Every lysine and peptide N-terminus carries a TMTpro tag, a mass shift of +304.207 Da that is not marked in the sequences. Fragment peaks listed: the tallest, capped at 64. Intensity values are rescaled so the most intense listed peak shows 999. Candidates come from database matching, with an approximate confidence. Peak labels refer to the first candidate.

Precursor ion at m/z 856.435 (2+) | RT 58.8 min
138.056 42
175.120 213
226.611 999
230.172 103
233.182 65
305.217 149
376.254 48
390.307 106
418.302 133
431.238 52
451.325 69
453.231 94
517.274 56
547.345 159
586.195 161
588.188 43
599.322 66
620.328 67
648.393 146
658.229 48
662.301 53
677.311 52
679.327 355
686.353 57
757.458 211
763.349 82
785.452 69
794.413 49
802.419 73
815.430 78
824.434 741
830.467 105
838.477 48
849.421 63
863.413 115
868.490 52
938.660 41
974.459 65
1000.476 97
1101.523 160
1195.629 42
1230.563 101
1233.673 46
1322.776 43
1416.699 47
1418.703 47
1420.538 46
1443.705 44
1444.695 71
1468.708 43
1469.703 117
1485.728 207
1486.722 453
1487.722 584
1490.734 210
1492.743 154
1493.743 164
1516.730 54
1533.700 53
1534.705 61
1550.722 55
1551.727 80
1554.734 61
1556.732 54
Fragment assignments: 175.120 y1, 453.231 y3, 679.327 y5, 418.302 b1, 547.345 b2, 648.393 b3, 785.452 b4, 517.274 b6++, 662.301 y5-NH3, 763.349 y6-NH3, 863.413 y7-CH4SO, 1000.476 y8-CH4SO, 1101.523 y9-CH4SO, 1230.563 y10-CH4SO, 868.490 b5-CH4SO, 1195.629 b8-CH4SO, 390.307 a1, 757.458 a4, 824.434 prec-CH4SO++, 305.217 tag ion
Potential peptides:
1. LETHM[+15.9949]TPEMFR [near certain, 99%]
Elemental formula: C68[13C]7H119N17[15N]2O22S2; Calculated monoisotopic mass: 1710.8394 Da; Matched intensity: 38%; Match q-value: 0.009; Protein: ATP-dependent RNA helicase A (Dhx9, O70133); Neutral mass: 1710.855 Da; Stretches of unproven order: M5-T6, P7-E8, M9-F10

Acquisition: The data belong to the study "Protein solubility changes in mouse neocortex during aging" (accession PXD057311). The biological material was derived from Mus musculus. The study examines how protein solubility changes in mouse neocortex during aging, profiling the insoluble proteome (insolubilome) as a readout of proteostasis. Neocortex tissue fractions from mice of different ages were labelled with 18-plex TMT, pooled and fractionated, so every run contains all conditions. The proteins underwent trypsin digestion. Fragmentation: HCD; instrument: Orbitrap Exploris 480.